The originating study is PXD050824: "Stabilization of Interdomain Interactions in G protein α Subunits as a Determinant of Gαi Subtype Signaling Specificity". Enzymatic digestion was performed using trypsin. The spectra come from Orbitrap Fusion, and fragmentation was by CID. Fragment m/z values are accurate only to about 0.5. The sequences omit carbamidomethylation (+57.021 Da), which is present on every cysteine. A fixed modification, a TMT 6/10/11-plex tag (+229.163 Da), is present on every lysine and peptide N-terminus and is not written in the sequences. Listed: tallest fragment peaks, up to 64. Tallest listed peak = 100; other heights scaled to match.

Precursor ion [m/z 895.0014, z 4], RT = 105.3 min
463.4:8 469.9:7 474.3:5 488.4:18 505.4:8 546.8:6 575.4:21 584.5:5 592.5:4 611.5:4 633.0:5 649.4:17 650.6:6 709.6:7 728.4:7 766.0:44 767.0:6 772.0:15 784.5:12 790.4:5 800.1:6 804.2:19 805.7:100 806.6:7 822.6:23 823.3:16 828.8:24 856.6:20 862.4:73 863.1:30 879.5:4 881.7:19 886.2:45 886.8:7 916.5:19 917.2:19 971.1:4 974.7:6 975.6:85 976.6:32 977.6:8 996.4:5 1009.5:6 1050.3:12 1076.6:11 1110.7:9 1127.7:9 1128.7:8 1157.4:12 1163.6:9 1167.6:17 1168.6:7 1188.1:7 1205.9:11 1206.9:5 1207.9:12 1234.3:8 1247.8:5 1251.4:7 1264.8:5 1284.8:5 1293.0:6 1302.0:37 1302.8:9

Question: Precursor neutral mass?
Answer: M = (m/z − 1.00728) × 4 = 3575.976 Da.

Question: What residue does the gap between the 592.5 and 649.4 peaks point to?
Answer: The spacing of 56.9 matches glycine (G), whose residue mass is 57.0.

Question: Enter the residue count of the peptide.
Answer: A total of 31 residues.

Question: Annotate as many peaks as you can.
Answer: 463.4 = y(2)+ | 592.5 = y(3)+ | 649.4 = y(4)+ | 975.6 = y(7)+ | 488.4 = y(7)++ | 1076.6 = y(8)+ | 1163.6 = y(9)+ | 772.0 = y(18)+++ | 1205.9 = y(19)++ | 804.2 = y(19)+++ | 1234.3 = y(20)++ | 823.3 = y(20)+++ | 1284.8 = y(21)++ | 784.5 = b(7)+ | 1009.5 = b(10)+ | 505.4 = b(10)++ | 1110.7 = b(11)+ | 1167.6 = b(12)+ | 916.5 = b(16)++ | 1050.3 = b(19)++ | 1207.9 = b(22)++ | 1251.4 = b(23)++ | 1302.0 = b(24)++ | 1157.4 = y(18)++ or b(21)++ | 650.6 = y(4)+ iso1 | 976.6 = y(7)+ iso1 | 1168.6 = b(12)+ iso1

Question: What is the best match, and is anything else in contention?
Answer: {"GSAPAGNPGATGPPLKPAVTLTSTPTQGESK": "very strong"}